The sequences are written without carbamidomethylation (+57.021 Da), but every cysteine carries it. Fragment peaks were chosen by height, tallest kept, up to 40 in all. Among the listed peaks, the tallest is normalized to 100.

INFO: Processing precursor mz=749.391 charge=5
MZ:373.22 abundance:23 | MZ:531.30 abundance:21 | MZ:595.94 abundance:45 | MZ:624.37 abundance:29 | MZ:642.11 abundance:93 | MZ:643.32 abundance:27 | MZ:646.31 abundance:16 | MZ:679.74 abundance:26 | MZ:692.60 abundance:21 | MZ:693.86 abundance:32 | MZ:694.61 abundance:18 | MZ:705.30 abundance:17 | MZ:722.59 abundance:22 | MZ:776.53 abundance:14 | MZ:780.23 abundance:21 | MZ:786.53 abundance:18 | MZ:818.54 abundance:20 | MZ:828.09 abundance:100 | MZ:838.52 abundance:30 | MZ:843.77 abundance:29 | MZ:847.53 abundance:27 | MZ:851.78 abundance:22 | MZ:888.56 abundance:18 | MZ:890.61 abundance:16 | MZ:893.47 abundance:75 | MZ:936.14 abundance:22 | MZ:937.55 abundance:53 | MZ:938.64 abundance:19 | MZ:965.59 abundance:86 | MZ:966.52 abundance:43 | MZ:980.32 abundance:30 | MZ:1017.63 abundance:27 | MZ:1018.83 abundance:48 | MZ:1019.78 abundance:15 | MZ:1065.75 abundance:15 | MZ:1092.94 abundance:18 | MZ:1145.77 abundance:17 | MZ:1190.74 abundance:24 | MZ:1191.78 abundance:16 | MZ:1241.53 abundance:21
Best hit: no peptide assigned

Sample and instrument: The study covers Mus musculus and Rattus norvegicus. Sample details: material: brain membrane fraction; treatment: affinity purification with anti-RTN4R; method: Orbitrap Elite, CID top10. The digesting enzyme was trypsin. Fragment m/z values are accurate only to about 0.5.